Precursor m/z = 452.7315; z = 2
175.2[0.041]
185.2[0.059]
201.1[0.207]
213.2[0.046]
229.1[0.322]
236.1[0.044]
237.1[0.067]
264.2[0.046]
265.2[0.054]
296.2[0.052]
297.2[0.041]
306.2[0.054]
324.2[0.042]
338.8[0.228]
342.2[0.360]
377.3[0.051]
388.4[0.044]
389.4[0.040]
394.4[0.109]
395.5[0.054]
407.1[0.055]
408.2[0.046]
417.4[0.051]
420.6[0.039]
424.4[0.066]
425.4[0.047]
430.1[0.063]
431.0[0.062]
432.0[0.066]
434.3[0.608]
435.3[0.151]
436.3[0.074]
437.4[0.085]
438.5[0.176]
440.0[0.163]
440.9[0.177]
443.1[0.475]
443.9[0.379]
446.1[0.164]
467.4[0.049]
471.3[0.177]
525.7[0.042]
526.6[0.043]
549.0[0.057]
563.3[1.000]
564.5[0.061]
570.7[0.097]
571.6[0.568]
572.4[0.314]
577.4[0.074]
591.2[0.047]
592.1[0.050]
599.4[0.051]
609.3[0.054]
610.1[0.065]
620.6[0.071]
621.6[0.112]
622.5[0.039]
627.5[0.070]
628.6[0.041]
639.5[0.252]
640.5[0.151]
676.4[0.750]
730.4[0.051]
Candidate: DLIEGAMR (near certain)
Modifications: none | Precursor mass error: +0.0 ppm | Share of listed intensity explained: 49% | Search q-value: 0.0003 | From protein: Sporulation protein (CD630_27170, Q183F0) | Residues: 316-323 | Species: Clostridioides difficile
Explained peaks: y1 = 175.2 | y2 = 306.2 | y3 = 377.3 | y4 = 434.3 | y5 = 563.3 | y6 = 676.4 | y6 2+ = 338.8 | b2 = 229.1 | b3 = 342.2 | b4 = 471.3 | b6 = 599.4 | b7 = 730.4 | b3-H2O = 324.2 | a2 = 201.1 | precursor-H2O 2+ = 443.9 | y4 M+1 = 435.3

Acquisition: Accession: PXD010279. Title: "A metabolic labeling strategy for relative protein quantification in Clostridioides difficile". Source organism: Clostridioides difficile 630. Conditions of this sample: strain: 630Δerm; material: cells; extract: cytosolic protein fraction; medium: brain heart infusion (BHI) complex medium; time: late exponential phase; internal standard: 15N-labelled cells grown on 15N-CDCM. The peptides come from proteins digested with trypsin. Spectra were recorded on LTQ Orbitrap Velos using CID fragmentation. Low-resolution MS/MS; allow 0.5 m/z on fragment masses.